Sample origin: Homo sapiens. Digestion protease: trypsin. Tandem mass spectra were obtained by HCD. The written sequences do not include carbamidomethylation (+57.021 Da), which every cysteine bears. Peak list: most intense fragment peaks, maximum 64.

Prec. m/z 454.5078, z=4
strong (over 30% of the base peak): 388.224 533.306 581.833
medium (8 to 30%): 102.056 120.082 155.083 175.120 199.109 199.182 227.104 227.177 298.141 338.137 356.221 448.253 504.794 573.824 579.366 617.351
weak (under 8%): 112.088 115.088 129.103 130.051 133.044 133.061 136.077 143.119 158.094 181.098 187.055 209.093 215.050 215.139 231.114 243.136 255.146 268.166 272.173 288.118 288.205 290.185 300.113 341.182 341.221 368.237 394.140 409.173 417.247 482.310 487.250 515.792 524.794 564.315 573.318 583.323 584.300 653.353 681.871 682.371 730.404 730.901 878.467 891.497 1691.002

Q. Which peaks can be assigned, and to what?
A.
- 175.120: y1
- 272.173: y2
- 482.310: y4
- 579.366: y5
- 290.185: y5^2+
- 368.237: y6^2+
- 448.253: y7^2+
- 504.794: y8^2+
- 533.306: y9^2+
- 581.833: y10^2+
- 388.224: y10^3+
- 617.351: y11^2+
- 681.871: y12^2+
- 730.404: y13^2+
- 227.177: b2
- 356.221: b3
- 653.353: b6
- 158.094: y1-17
- 255.146: y2-17
- 878.467: y7-17
- 524.794: y9-17^2+
- 573.318: y10-17^2+
- 199.182: a2
- 155.083: int(PG)
- 199.109: int(EP-28)
- 209.093: int(EP-18)
- 215.139: int(LE-28)
- 227.104: int(EP)
- 243.136: int(LE)
- 268.166: int(PGL)
- 298.141: int(PEA)
- 487.250: int(GLCR)
- 584.300: int(PGLCR)
- 102.056: Imm-E
- 112.088: Imm-R-17
- 133.044: Imm-C(cam)
- 573.824: y10-17^2+ isotope
- 682.371: y12^2+ isotope

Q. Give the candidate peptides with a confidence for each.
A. LLEPEAPGLCRPPLPR
ID confidence: 0.99

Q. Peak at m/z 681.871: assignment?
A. m/z 681.871 is y12^2+: the last 12 residues (EAPGLCRPPLPR), charge 2+.

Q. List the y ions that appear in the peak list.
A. y1, y2, y4, y5, y6, y7, y8, y9, y10, y11, y12 and y13.